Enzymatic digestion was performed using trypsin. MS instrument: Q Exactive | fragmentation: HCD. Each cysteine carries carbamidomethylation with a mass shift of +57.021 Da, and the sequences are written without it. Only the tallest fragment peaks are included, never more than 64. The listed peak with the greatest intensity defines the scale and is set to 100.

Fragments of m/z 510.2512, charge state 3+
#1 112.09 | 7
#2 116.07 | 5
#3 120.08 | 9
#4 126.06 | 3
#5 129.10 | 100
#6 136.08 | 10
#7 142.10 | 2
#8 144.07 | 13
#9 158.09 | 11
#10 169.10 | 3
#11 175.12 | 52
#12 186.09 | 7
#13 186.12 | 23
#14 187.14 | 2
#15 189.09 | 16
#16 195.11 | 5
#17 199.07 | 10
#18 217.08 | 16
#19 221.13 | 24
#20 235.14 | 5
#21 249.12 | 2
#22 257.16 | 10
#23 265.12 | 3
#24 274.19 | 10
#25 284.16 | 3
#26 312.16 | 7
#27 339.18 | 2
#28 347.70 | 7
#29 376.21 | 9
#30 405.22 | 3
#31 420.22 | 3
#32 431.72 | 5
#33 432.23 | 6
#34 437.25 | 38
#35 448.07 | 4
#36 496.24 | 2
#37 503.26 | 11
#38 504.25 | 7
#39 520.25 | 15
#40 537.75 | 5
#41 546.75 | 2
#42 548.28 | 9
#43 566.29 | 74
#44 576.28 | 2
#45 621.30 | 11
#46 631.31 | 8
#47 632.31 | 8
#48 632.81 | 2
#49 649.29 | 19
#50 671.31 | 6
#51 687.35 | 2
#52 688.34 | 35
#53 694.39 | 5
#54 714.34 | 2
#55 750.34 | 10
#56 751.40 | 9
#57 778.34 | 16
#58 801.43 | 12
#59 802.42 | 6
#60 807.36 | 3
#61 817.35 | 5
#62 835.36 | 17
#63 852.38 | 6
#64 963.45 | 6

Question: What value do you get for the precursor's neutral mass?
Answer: 1527.732 Da, which is the difference m/z − 1.00728 multiplied by 3.

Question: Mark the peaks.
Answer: y1 175.12 | y2 274.19 | y3 437.25 | y4 566.29 | y5 694.39 | y5^2 347.70 | y6 751.40 | y6^2 376.21 | y11^2 714.34 | b2 249.12 | b3 405.22 | b4 520.25 | b5 649.29 | b6 778.34 | b7 835.36 | b8 963.45 | b9^2 546.75 | y1-NH3 158.09 | y2-NH3 257.16 | y3-NH3 420.22 | y4-H2O 548.28 | y5-NH3^2 339.18 | y7-H2O^2 431.72 | y8-H2O^2 496.24 | b7-H2O 817.35 | b9-H2O^2 537.75 | a2 221.13 | a5 621.30 | a6 750.34 | a7 807.36 | p-H2O^3 504.25 | int GK 186.12 | Imm-R-NH3 112.09 | Imm-F 120.08 | Imm-Y 136.08

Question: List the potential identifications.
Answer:
#1 TFRDEEGKEYVR (99%)